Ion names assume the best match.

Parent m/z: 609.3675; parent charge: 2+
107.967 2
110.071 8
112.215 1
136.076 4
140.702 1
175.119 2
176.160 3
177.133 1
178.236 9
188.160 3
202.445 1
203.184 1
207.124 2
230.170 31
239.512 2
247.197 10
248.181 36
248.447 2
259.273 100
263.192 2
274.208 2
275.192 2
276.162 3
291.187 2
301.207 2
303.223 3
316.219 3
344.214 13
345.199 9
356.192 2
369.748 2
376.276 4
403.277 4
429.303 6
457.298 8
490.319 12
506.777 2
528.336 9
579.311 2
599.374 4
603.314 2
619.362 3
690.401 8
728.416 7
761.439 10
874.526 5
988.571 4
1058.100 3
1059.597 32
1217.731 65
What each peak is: 1217.731: precursor+, 230.170: intact tag, 344.214: b1+, 490.319: y3+, 761.439: y6+, 528.336: b3+, 690.401: y5+, 457.298: b2+, 728.416: b5+, 429.303: a2+, 874.526: y7+, 376.276: y1+, 599.374: b4+, 619.362: y4+, 316.219: a1+
Ranked matches: {"(+229.16)-NLAAEGGK(+229.16)": 0.99}
PTMs: a TMT 6/10/11-plex tag on the N-terminus and a TMT 6/10/11-plex tag on K8 | Molecular formula: C47[13C]8H94N12[15N]2O16 | Calculated monoisotopic mass: 1216.7181 Da | Matched intensity: 41% | Backbone bonds with an ion: 6 of 7 | From protein: Small ribosomal subunit protein uS2 (rpsB, P21464) | Neutral mass: 1216.720 Da | Order not fixed by the main ion series: none

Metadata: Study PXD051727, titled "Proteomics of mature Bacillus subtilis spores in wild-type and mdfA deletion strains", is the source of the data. The sample comes from Bacillus subtilis PY79. Sample conditions: strain: PY79; material: mature spores; extract: high pH reversed-phase peptide fraction; fraction: 7. Peptides were generated by digestion with trypsin. Run on Orbitrap Fusion.